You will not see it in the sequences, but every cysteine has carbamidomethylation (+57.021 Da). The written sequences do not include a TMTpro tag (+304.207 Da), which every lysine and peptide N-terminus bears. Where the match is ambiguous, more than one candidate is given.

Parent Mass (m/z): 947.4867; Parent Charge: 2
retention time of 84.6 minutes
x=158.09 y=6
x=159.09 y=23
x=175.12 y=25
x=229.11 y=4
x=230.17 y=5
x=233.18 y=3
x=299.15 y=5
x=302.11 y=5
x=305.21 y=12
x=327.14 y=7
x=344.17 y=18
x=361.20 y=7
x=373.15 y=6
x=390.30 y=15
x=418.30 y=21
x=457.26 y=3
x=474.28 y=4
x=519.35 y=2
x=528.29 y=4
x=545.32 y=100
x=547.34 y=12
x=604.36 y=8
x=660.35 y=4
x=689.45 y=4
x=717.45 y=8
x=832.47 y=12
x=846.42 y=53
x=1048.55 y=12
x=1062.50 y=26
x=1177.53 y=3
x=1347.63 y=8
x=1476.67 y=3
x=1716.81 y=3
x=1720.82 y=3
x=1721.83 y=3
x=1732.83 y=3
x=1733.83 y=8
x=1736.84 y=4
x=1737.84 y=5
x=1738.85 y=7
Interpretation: LEGLDTDWDALWR
ID confidence: high, 99%
Mods: only the fixed ones
Calculated mass: 1892.9593 Da
Error: -0.2 ppm
Bonds covered: 11 of 12
Neutral mass: 1892.959 Da
Order taken from the database: T6-D7
Assignments: 175.12 [y1]; 361.20 [y2]; 474.28 [y3]; 545.32 [y4]; 660.35 [y5]; 846.42 [y6]; 1062.50 [y8]; 1177.53 [y9]; 1347.63 [y11]; 1476.67 [y12]; 418.30 [b1]; 547.34 [b2]; 604.36 [b3]; 717.45 [b4]; 832.47 [b5]; 1048.55 [b7]; 158.09 [y1-17]; 344.17 [y2-17]; 457.26 [y3-17]; 528.29 [y4-17]; 390.30 [a1]; 519.35 [a2]; 689.45 [a4]; 302.11 [internal DW]; 373.15 [internal WDA]; 159.09 [Imm-W]; 305.21 [whole tag]

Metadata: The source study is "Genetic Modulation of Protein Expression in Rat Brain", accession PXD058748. The material is from Rattus norvegicus. The sample: material: whole brain. The protein sample was treated with trypsin for digestion. How were the spectra acquired? On Orbitrap Fusion, using HCD.